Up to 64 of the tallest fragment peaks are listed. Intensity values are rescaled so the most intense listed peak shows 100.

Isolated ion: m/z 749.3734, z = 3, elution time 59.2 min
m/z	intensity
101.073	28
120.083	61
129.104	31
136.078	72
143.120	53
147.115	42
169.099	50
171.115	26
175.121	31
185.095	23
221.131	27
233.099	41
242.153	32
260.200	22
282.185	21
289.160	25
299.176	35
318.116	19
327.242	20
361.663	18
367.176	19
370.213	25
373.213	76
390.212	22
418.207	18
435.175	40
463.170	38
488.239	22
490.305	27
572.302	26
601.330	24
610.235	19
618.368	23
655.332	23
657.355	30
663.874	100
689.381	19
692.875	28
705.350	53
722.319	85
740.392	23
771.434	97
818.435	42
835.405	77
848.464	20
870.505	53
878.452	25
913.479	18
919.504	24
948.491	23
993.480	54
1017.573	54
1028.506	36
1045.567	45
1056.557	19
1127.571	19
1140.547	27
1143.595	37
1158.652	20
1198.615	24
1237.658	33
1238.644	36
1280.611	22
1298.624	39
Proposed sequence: HGATPEEILGTFDEMQTTLR
Certainty: firm
Modified residues: none | Matched intensity: 27% | Bond coverage: 10 of 19 | Protein match: DegV family protein (RAK27_08935, A0AAW9JYS1) | Neutral mass: 2245.098 Da | Residues the ladder does not order: H1-T4, P5-E7, G10-T11, E14-M15, T17-L19
Fragment ions: 101.073 [immonium Q], 120.083 [immonium F], 175.121 [y1], 361.663 [b7²⁺], 367.176 [b4], 418.207 [b8²⁺], 488.239 [y8-H2O²⁺], 490.305 [y4], 618.368 [y5], 722.319 [b7], 835.405 [b8], 878.452 [y7], 948.491 [b9], 993.480 [y8], 1140.547 [y9], 1280.611 [y11-H2O], 1298.624 [y11]
Probably co-isolated: EMGYFVGILDPEK (2+, m/z 749.38): 147.115 [y1], 318.116 [b3], 373.213 [y3], 601.330 [y5], 771.434 [y7], 870.505 [y8], 1017.573 [y9], 1237.658 [y11]

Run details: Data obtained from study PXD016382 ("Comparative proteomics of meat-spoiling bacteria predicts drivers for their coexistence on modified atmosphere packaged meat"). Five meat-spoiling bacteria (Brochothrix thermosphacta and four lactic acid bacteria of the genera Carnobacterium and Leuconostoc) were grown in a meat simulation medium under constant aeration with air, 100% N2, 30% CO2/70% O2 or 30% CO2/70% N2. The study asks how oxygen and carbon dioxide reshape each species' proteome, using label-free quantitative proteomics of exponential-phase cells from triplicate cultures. Conditions of this sample: material: bacterial cells; medium: meat simulation medium; time: exponential growth phase. The proteins underwent trypsin digestion. The measurements used Q Exactive HF-X as the mass spectrometer and HCD for fragmentation.